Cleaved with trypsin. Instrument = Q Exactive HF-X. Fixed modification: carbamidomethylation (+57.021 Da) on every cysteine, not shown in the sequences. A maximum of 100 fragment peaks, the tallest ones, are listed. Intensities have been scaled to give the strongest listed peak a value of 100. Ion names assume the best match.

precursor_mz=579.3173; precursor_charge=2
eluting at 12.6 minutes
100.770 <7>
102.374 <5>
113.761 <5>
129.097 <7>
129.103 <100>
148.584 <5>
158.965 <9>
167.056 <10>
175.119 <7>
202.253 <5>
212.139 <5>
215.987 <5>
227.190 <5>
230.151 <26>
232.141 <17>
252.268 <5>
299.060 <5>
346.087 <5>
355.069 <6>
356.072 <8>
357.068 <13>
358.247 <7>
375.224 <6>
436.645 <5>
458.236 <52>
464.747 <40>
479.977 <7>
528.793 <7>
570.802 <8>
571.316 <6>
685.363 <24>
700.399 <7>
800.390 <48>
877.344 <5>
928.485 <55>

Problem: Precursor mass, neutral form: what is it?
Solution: 1156.620 Da, obtained as 2 × (m/z − 1.00728).

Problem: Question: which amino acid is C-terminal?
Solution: R = arginine.

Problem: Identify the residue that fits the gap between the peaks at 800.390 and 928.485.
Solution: The spacing of 128.095 matches lysine (K), whose residue mass is 128.095.

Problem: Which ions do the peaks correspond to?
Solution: 175.119 (y1 +R) | 232.141 (y2 +G) | 458.236 (y4 +PE) | 571.316 (y5 +I) | 685.363 (y6 +N) | 800.390 (y7 +D) | 928.485 (y8 +K) | 464.747 (y8++) | 528.793 (y9++ +K) | 230.151 (b2 +TK) | 358.247 (b3 +K) | 700.399 (b6 +DNI) | 212.139 (b2-H2O) | 570.802 (prec-NH3++)

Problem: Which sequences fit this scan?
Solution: TKKDNIPEGR
Estimated confidence: 0.99

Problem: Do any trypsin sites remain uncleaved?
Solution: 2, after K2 and K3.

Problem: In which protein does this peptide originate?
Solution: Complement C3 (C3, Q2UVX4, Bos taurus), residues 424 to 433.